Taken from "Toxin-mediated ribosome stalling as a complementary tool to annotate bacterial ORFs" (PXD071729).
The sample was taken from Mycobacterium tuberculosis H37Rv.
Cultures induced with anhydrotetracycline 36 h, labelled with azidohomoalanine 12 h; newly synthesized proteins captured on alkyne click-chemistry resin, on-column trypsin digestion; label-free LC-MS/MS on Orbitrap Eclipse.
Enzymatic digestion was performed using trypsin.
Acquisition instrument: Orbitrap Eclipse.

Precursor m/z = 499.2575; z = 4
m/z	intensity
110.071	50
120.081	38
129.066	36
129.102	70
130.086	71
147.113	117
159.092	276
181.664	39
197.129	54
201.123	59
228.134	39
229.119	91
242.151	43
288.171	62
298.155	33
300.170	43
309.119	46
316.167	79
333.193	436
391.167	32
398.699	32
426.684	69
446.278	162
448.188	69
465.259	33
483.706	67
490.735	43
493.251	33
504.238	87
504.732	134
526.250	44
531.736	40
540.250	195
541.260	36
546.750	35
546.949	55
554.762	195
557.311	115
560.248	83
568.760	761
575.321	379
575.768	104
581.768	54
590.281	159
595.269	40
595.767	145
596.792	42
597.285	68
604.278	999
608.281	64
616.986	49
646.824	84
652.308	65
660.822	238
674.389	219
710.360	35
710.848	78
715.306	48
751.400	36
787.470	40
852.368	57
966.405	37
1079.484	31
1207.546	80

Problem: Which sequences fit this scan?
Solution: GALNHDERNEALVEIWK (high, 99%)

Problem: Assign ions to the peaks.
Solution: 147.113 = y1 | 333.193 = y2 | 446.278 = y3 | 575.321 = y4 | 674.389 = y5 | 787.470 = y6 | 546.949 = y13^3 | 129.066 = b2 | 242.151 = b3 | 493.251 = b5 | 608.281 = b6 | 504.238 = b9^2 | 568.760 = b10^2 | 1207.546 = b11 | 604.278 = b11^2 | 660.822 = b12^2 | 710.360 = b13^2 | 129.102 = y1-H2O | 130.086 = y1-NH3 | 316.167 = y2-NH3 | 557.311 = y4-H2O | 560.248 = b10-NH3^2 | 595.269 = b11-H2O^2 | 595.767 = b11-NH3^2 | 652.308 = b12-NH3^2 | 465.259 = a5 | 201.123 = internal VE-CO | 228.134 = internal LN | 229.119 = internal VE | 300.170 = internal IW | 110.071 = imm(H) | 159.092 = imm(W)

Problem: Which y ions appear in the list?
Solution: y1, y2, y3, y4, y5, y6 and y13.

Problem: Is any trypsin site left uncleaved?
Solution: Missed after R8; count 1.

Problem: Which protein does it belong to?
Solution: DNA-directed RNA polymerase subunit beta' (rpoC, P9WGY7), residues 763 to 779.